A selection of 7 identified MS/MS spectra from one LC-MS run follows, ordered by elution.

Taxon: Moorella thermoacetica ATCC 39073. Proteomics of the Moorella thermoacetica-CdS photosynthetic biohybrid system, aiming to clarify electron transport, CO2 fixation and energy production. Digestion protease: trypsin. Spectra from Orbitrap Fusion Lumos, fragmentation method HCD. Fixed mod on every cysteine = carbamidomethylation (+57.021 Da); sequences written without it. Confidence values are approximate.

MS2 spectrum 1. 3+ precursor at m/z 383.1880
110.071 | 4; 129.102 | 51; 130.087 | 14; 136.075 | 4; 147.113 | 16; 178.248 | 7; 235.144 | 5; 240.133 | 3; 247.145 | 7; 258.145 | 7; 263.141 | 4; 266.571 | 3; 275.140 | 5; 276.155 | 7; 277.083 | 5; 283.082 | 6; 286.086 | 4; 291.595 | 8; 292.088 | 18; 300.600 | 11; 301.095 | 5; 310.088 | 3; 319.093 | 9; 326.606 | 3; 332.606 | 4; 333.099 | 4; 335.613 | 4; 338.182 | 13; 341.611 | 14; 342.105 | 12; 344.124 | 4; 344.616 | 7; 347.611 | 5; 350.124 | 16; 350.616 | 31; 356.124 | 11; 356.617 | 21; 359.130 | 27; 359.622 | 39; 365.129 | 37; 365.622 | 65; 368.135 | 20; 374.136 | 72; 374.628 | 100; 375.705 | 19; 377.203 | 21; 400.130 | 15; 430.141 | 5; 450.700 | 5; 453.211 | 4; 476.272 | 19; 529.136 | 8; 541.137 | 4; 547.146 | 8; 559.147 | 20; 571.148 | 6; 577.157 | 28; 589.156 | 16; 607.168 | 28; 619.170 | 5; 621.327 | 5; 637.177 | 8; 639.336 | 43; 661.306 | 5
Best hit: TKEQAHDYR 90%
Elemental formula: C48H74N16O17
Theoretical neutral mass: 1146.5418 Da
Cleavages seen: 3 of 8
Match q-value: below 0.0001
Interpreted peaks:
110.071 | 4 imm H; 129.102 | 51 ?; 130.087 | 14 ?; 136.075 | 4 imm Y; 147.113 | 16 ?; 178.248 | 7 ?; 235.144 | 5 ?; 240.133 | 3 ?; 247.145 | 7 ?; 258.145 | 7 ?; 263.141 | 4 ?; 266.571 | 3 ?; 275.140 | 5 ?; 276.155 | 7 ?; 277.083 | 5 ?; 283.082 | 6 ?; 286.086 | 4 ?; 291.595 | 8 ?; 292.088 | 18 ?; 300.600 | 11 ?; 301.095 | 5 ?; 310.088 | 3 ?; 319.093 | 9 ?; 326.606 | 3 ?; 332.606 | 4 ?; 333.099 | 4 ?; 335.613 | 4 ?; 338.182 | 13 y2; 341.611 | 14 ?; 342.105 | 12 ?; 344.124 | 4 ?; 344.616 | 7 ?; 347.611 | 5 ?; 350.124 | 16 ?; 350.616 | 31 ?; 356.124 | 11 ?; 356.617 | 21 ?; 359.130 | 27 ?; 359.622 | 39 ?; 365.129 | 37 ?; 365.622 | 65 ?; 368.135 | 20 ?; 374.136 | 72 ?; 374.628 | 100 ?; 375.705 | 19 ?; 377.203 | 21 ?; 400.130 | 15 ?; 430.141 | 5 ?; 450.700 | 5 y7-H2O²⁺; 453.211 | 4 y3; 476.272 | 19 ?; 529.136 | 8 ?; 541.137 | 4 ?; 547.146 | 8 ?; 559.147 | 20 ?; 571.148 | 6 ?; 577.157 | 28 ?; 589.156 | 16 ?; 607.168 | 28 ?; 619.170 | 5 ?; 621.327 | 5 ?; 637.177 | 8 ?; 639.336 | 43 ?; 661.306 | 5 y5

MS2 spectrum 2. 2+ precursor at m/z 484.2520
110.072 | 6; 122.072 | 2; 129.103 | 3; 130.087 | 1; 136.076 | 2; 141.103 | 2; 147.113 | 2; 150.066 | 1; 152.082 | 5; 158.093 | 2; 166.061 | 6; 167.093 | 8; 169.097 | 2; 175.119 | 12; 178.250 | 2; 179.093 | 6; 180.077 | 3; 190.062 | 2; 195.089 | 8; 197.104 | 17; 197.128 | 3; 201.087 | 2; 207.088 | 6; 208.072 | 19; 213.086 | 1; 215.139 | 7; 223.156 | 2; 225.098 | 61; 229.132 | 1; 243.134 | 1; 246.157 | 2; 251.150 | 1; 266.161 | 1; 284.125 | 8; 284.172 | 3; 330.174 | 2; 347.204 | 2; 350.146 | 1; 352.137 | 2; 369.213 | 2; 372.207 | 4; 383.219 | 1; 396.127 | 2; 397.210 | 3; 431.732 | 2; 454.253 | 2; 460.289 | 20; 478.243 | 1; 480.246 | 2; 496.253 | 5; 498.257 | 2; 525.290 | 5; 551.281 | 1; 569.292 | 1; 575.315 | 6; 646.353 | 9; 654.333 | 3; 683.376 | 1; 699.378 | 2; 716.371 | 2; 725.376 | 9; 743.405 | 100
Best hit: EIAEAAAHR 90%
Elemental formula: C40H66N14O14
Theoretical neutral mass: 966.4883 Da
Cleavages seen: 6 of 8
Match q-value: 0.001
Interpreted peaks:
110.072 | 6 imm H; 122.072 | 2 ?; 129.103 | 3 ?; 130.087 | 1 ?; 136.076 | 2 ?; 141.103 | 2 ?; 147.113 | 2 ?; 150.066 | 1 ?; 152.082 | 5 ?; 158.093 | 2 y1-NH3; 166.061 | 6 ?; 167.093 | 8 ?; 169.097 | 2 ?; 175.119 | 12 y1; 178.250 | 2 ?; 179.093 | 6 ?; 180.077 | 3 ?; 190.062 | 2 ?; 195.089 | 8 ?; 197.104 | 17 ?; 197.128 | 3 ?; 201.087 | 2 ?; 207.088 | 6 ?; 208.072 | 19 ?; 213.086 | 1 ?; 215.139 | 7 a2; 223.156 | 2 ?; 225.098 | 61 ?; 229.132 | 1 ?; 243.134 | 1 b2; 246.157 | 2 ?; 251.150 | 1 ?; 266.161 | 1 ?; 284.125 | 8 ?; 284.172 | 3 ?; 330.174 | 2 ?; 347.204 | 2 ?; 350.146 | 1 ?; 352.137 | 2 ?; 369.213 | 2 ?; 372.207 | 4 ?; 383.219 | 1 y3; 396.127 | 2 ?; 397.210 | 3 ?; 431.732 | 2 ?; 454.253 | 2 y4; 460.289 | 20 ?; 478.243 | 1 ?; 480.246 | 2 ?; 496.253 | 5 ?; 498.257 | 2 ?; 525.290 | 5 y5; 551.281 | 1 ?; 569.292 | 1 ?; 575.315 | 6 ?; 646.353 | 9 ?; 654.333 | 3 y6; 683.376 | 1 ?; 699.378 | 2 ?; 716.371 | 2 ?; 725.376 | 9 y7; 743.405 | 100 ?

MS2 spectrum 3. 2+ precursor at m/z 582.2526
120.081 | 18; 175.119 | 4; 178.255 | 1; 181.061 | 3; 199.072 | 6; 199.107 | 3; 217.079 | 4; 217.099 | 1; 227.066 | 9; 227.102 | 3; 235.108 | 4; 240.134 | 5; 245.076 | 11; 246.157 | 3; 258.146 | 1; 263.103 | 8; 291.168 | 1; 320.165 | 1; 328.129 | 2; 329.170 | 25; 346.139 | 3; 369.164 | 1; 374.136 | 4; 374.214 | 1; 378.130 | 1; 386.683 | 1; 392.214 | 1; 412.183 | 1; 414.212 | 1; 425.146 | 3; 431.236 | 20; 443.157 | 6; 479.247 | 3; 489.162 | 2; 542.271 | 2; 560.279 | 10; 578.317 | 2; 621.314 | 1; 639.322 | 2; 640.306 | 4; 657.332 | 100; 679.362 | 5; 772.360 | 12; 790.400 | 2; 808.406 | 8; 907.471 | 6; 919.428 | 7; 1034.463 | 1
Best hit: EDFDPEGQAR 99%
Elemental formula: C48H70N14O20
Theoretical neutral mass: 1162.4891 Da
Cleavages seen: 9 of 9
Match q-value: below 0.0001
Interpreted peaks:
120.081 | 18 imm F; 175.119 | 4 y1; 178.255 | 1 ?; 181.061 | 3 ?; 199.072 | 6 ?; 199.107 | 3 internal PE-CO; 217.079 | 4 ?; 217.099 | 1 ?; 227.066 | 9 b2-H2O; 227.102 | 3 internal PE; 235.108 | 4 internal DF-CO; 240.134 | 5 ?; 245.076 | 11 b2; 246.157 | 3 y2; 258.146 | 1 ?; 263.103 | 8 internal DF; 291.168 | 1 ?; 320.165 | 1 y6-H2O²⁺; 328.129 | 2 ?; 329.170 | 25 y6²⁺; 346.139 | 3 ?; 369.164 | 1 ?; 374.136 | 4 b3-H2O; 374.214 | 1 y3; 378.130 | 1 internal DFD; 386.683 | 1 y7²⁺; 392.214 | 1 ?; 412.183 | 1 internal PEGQ; 414.212 | 1 y4-NH3; 425.146 | 3 ?; 431.236 | 20 y4; 443.157 | 6 ?; 479.247 | 3 ?; 489.162 | 2 b4-H2O; 542.271 | 2 y5-H2O; 560.279 | 10 y5; 578.317 | 2 ?; 621.314 | 1 ?; 639.322 | 2 y6-H2O; 640.306 | 4 y6-NH3; 657.332 | 100 y6; 679.362 | 5 ?; 772.360 | 12 y7; 790.400 | 2 ?; 808.406 | 8 ?; 907.471 | 6 ?; 919.428 | 7 y8; 1034.463 | 1 y9
Looks chimeric with: GSIVETVSTSGK, 2+, precursor 582.81. Ions: 258.15 = b3 | 291.17 = y3 | 392.21 = y4 | 479.25 = y5 | 578.32 = y6 | 679.36 = y7 | 808.41 = y8 | 907.47 = y9

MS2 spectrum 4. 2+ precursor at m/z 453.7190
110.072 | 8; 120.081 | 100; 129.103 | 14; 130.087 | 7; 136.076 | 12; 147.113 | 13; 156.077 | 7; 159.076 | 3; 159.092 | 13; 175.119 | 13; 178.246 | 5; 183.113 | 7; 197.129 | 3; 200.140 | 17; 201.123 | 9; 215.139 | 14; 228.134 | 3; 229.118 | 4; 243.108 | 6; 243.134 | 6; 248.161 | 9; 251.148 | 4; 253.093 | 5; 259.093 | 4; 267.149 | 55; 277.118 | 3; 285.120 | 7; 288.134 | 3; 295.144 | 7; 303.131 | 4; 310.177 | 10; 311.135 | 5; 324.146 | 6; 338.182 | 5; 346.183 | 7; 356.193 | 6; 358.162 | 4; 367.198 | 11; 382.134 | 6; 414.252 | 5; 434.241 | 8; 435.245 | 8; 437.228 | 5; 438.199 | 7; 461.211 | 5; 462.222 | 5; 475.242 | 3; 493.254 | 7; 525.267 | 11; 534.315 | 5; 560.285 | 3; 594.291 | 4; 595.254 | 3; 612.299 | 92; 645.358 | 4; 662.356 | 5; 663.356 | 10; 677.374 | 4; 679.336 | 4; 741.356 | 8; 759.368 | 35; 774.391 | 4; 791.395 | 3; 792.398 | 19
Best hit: FFSASGYK 90%
Elemental formula: C44H59N9O12
Theoretical neutral mass: 905.4283 Da
Cleavages seen: 6 of 7
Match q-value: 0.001
Interpreted peaks:
110.072 | 8 ?; 120.081 | 100 imm F; 129.103 | 14 y1-H2O; 130.087 | 7 y1-NH3; 136.076 | 12 imm Y; 147.113 | 13 y1; 156.077 | 7 ?; 159.076 | 3 internal SA; 159.092 | 13 ?; 175.119 | 13 ?; 178.246 | 5 ?; 183.113 | 7 ?; 197.129 | 3 ?; 200.140 | 17 ?; 201.123 | 9 ?; 215.139 | 14 ?; 228.134 | 3 ?; 229.118 | 4 ?; 243.108 | 6 ?; 243.134 | 6 ?; 248.161 | 9 ?; 251.148 | 4 ?; 253.093 | 5 ?; 259.093 | 4 ?; 267.149 | 55 a2; 277.118 | 3 ?; 285.120 | 7 ?; 288.134 | 3 ?; 295.144 | 7 b2; 303.131 | 4 internal SASG; 310.177 | 10 y2; 311.135 | 5 ?; 324.146 | 6 ?; 338.182 | 5 ?; 346.183 | 7 ?; 356.193 | 6 ?; 358.162 | 4 ?; 367.198 | 11 y3; 382.134 | 6 ?; 414.252 | 5 ?; 434.241 | 8 ?; 435.245 | 8 ?; 437.228 | 5 ?; 438.199 | 7 ?; 461.211 | 5 ?; 462.222 | 5 ?; 475.242 | 3 ?; 493.254 | 7 ?; 525.267 | 11 y5; 534.315 | 5 ?; 560.285 | 3 ?; 594.291 | 4 y6-H2O; 595.254 | 3 ?; 612.299 | 92 y6; 645.358 | 4 ?; 662.356 | 5 ?; 663.356 | 10 ?; 677.374 | 4 ?; 679.336 | 4 ?; 741.356 | 8 y7-H2O; 759.368 | 35 y7; 774.391 | 4 ?; 791.395 | 3 ?; 792.398 | 19 ?

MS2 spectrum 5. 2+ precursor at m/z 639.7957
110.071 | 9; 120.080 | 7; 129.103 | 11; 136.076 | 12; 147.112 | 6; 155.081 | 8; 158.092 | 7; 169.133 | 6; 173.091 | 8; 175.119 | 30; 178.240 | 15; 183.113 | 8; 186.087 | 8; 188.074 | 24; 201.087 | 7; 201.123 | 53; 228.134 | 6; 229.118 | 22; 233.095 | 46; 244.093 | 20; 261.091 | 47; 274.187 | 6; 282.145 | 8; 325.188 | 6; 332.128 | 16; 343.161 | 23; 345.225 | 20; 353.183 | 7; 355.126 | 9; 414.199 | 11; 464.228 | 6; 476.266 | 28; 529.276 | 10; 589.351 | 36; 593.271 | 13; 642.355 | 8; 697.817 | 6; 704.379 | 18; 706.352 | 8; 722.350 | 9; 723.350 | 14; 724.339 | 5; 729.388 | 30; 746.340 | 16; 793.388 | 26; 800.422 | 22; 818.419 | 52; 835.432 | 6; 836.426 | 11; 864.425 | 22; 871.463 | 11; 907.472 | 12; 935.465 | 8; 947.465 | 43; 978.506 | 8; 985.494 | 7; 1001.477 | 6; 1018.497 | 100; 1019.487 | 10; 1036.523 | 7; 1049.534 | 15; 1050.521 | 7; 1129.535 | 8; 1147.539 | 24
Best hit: MEAENDLMAVR 99%
Elemental formula: C51H87N15O19S2
Theoretical neutral mass: 1277.5744 Da
Cleavages seen: 10 of 10
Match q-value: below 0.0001
Interpreted peaks:
110.071 | 9 ?; 120.080 | 7 ?; 129.103 | 11 ?; 136.076 | 12 ?; 147.112 | 6 ?; 155.081 | 8 ?; 158.092 | 7 y1-NH3; 169.133 | 6 ?; 173.091 | 8 internal EA-CO; 175.119 | 30 y1; 178.240 | 15 ?; 183.113 | 8 ?; 186.087 | 8 ?; 188.074 | 24 ?; 201.087 | 7 internal EA; 201.123 | 53 ?; 228.134 | 6 ?; 229.118 | 22 ?; 233.095 | 46 a2; 244.093 | 20 internal EN; 261.091 | 47 b2; 274.187 | 6 y2; 282.145 | 8 ?; 325.188 | 6 ?; 332.128 | 16 b3; 343.161 | 23 ?; 345.225 | 20 y3; 353.183 | 7 ?; 355.126 | 9 ?; 414.199 | 11 ?; 464.228 | 6 ?; 476.266 | 28 y4; 529.276 | 10 ?; 589.351 | 36 y5; 593.271 | 13 ?; 642.355 | 8 ?; 697.817 | 6 ?; 704.379 | 18 y6; 706.352 | 8 ?; 722.350 | 9 ?; 723.350 | 14 ?; 724.339 | 5 ?; 729.388 | 30 ?; 746.340 | 16 ?; 793.388 | 26 ?; 800.422 | 22 ?; 818.419 | 52 y7; 835.432 | 6 ?; 836.426 | 11 ?; 864.425 | 22 ?; 871.463 | 11 ?; 907.472 | 12 ?; 935.465 | 8 ?; 947.465 | 43 y8; 978.506 | 8 ?; 985.494 | 7 ?; 1001.477 | 6 y9-NH3; 1018.497 | 100 y9; 1019.487 | 10 ?; 1036.523 | 7 ?; 1049.534 | 15 ?; 1050.521 | 7 ?; 1129.535 | 8 y10-H2O; 1147.539 | 24 y10
Looks chimeric with: DLNAASIEAAM(+15.99)R, 2+, precursor 639.31. Ions: 229.12 = b2 | 343.16 = b3 | 414.20 = b4 | 464.23 = y4 | 593.27 = y5 | 706.35 = y6 | 793.39 = y7 | 864.43 = y8 | 935.47 = y9

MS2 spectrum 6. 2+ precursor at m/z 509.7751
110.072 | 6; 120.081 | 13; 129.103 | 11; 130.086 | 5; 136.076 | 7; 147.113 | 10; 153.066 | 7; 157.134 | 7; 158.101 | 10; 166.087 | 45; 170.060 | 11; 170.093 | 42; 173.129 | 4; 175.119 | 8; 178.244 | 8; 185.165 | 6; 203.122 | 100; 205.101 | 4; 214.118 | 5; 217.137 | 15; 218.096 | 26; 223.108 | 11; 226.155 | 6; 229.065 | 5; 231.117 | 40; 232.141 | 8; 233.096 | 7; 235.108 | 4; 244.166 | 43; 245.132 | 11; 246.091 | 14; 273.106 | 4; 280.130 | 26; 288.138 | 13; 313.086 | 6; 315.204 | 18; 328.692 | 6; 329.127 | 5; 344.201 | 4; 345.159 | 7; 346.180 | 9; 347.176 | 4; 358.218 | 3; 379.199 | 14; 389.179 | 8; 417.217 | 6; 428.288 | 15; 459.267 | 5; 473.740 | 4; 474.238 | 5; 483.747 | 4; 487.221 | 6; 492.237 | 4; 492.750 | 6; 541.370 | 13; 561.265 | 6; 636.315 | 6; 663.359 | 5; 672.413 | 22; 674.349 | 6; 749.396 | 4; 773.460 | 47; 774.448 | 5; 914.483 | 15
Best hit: NMTMILAPK 99%
Elemental formula: C44H79N11O12S2
Theoretical neutral mass: 1017.5351 Da
Cleavages seen: 7 of 8
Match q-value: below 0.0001
Interpreted peaks:
110.072 | 6 ?; 120.081 | 13 ?; 129.103 | 11 y1-H2O; 130.086 | 5 y1-NH3; 136.076 | 7 ?; 147.113 | 10 y1; 153.066 | 7 ?; 157.134 | 7 ?; 158.101 | 10 ?; 166.087 | 45 ?; 170.060 | 11 ?; 170.093 | 42 ?; 173.129 | 4 ?; 175.119 | 8 ?; 178.244 | 8 ?; 185.165 | 6 ?; 203.122 | 100 ?; 205.101 | 4 ?; 214.118 | 5 ?; 217.137 | 15 ?; 218.096 | 26 a2; 223.108 | 11 ?; 226.155 | 6 y2-H2O; 229.065 | 5 b2-NH3; 231.117 | 40 ?; 232.141 | 8 ?; 233.096 | 7 ?; 235.108 | 4 ?; 244.166 | 43 y2; 245.132 | 11 ?; 246.091 | 14 b2; 273.106 | 4 ?; 280.130 | 26 ?; 288.138 | 13 ?; 313.086 | 6 ?; 315.204 | 18 y3; 328.692 | 6 ?; 329.127 | 5 b3-H2O; 344.201 | 4 ?; 345.159 | 7 ?; 346.180 | 9 internal TMI; 347.176 | 4 ?; 358.218 | 3 internal MIL; 379.199 | 14 ?; 389.179 | 8 ?; 417.217 | 6 ?; 428.288 | 15 y4; 459.267 | 5 internal TMIL; 473.740 | 4 ?; 474.238 | 5 ?; 483.747 | 4 ?; 487.221 | 6 ?; 492.237 | 4 ?; 492.750 | 6 ?; 541.370 | 13 y5; 561.265 | 6 ?; 636.315 | 6 ?; 663.359 | 5 ?; 672.413 | 22 y6; 674.349 | 6 ?; 749.396 | 4 ?; 773.460 | 47 y7; 774.448 | 5 ?; 914.483 | 15 ?

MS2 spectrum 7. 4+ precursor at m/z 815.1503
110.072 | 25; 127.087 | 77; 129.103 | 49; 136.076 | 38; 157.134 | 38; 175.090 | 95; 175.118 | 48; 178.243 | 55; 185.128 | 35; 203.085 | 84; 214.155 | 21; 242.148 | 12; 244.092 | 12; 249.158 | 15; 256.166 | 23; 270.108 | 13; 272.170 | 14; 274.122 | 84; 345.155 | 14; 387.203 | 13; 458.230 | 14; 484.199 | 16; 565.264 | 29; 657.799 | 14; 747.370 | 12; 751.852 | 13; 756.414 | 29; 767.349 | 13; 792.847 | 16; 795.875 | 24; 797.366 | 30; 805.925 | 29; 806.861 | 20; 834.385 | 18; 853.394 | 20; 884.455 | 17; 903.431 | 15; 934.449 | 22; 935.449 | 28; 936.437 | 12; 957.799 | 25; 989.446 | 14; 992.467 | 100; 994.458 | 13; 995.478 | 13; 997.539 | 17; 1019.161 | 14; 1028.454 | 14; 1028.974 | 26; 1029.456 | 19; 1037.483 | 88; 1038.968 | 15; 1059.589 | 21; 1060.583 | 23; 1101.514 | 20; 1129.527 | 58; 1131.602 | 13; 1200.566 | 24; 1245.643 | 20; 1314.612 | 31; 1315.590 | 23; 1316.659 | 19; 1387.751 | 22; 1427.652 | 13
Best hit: AMALALEDAGLKPGDVDYINAHGTSTELNDR 99%
Elemental formula: C138H221N39O50S
Theoretical neutral mass: 3256.5670 Da
Cleavages seen: 15 of 30
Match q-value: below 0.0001
Interpreted peaks:
110.072 | 25 imm H; 127.087 | 77 ?; 129.103 | 49 ?; 136.076 | 38 imm Y; 157.134 | 38 internal AL-CO; 175.090 | 95 a2; 175.118 | 48 y1; 178.243 | 55 ?; 185.128 | 35 internal AL; 203.085 | 84 b2; 214.155 | 21 ?; 242.148 | 12 internal AGL; 244.092 | 12 internal DAG; 249.158 | 15 ?; 256.166 | 23 internal ALA; 270.108 | 13 internal PGD; 272.170 | 14 ?; 274.122 | 84 b3; 345.155 | 14 ?; 387.203 | 13 b4; 458.230 | 14 ?; 484.199 | 16 ?; 565.264 | 29 y10²⁺; 657.799 | 14 y12²⁺; 747.370 | 12 y6; 751.852 | 13 ?; 756.414 | 29 ?; 767.349 | 13 ?; 792.847 | 16 ?; 795.875 | 24 y14²⁺; 797.366 | 30 ?; 805.925 | 29 ?; 806.861 | 20 ?; 834.385 | 18 y7; 853.394 | 20 y15²⁺; 884.455 | 17 ?; 903.431 | 15 ?; 934.449 | 22 ?; 935.449 | 28 y8; 936.437 | 12 ?; 957.799 | 25 y27³⁺; 989.446 | 14 ?; 992.467 | 100 y9; 994.458 | 13 ?; 995.478 | 13 y28³⁺; 997.539 | 17 ?; 1019.161 | 14 y29³⁺; 1028.454 | 14 y19-H2O²⁺; 1028.974 | 26 y19-NH3²⁺; 1029.456 | 19 ?; 1037.483 | 88 y19²⁺; 1038.968 | 15 ?; 1059.589 | 21 ?; 1060.583 | 23 ?; 1101.514 | 20 y20²⁺; 1129.527 | 58 y10; 1131.602 | 13 ?; 1200.566 | 24 y11; 1245.643 | 20 ?; 1314.612 | 31 y12; 1315.590 | 23 ?; 1316.659 | 19 ?; 1387.751 | 22 ?; 1427.652 | 13 y27-NH3²⁺